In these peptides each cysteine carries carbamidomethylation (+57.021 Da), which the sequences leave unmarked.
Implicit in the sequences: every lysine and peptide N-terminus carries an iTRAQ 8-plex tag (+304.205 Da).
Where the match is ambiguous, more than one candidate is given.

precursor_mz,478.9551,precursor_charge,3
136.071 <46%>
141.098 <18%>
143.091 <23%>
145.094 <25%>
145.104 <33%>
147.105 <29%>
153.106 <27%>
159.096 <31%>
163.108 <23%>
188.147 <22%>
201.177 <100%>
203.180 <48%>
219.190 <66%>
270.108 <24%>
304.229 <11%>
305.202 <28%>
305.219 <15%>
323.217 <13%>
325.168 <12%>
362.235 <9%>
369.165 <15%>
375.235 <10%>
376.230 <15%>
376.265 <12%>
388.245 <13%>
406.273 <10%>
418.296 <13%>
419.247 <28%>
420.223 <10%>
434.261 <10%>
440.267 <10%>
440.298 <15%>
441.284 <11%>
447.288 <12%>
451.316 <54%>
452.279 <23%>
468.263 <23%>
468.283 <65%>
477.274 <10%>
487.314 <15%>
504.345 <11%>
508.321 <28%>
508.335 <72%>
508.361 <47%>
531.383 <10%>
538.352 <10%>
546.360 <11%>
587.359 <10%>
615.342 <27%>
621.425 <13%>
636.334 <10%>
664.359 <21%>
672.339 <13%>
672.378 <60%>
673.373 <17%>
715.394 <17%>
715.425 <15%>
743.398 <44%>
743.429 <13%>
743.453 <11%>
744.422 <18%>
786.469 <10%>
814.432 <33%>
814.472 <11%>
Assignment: YFGAAIGK
Estimated probability: 99%
Formula: C54[13C]14H107N15[15N]2O16 | Monoisotopic mass: 1433.8492 Da | Precursor mass error: -4.0 ppm | Share of listed intensity explained: 25% | Order not fixed by the main ion series: none
Peak identities:
451.316  y_1
468.283  b_1
508.335  y_2
587.359  a_2
615.342  b_2
621.425  y_3
672.378  b_3
743.398  b_4
814.432  b_5

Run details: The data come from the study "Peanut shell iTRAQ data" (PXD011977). Derived from Arachis hypogaea. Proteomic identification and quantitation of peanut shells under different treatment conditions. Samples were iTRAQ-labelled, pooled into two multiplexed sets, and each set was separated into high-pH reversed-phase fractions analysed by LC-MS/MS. Proteins were cut into peptides with trypsin. What were the spectra measured on? TripleTOF 5600.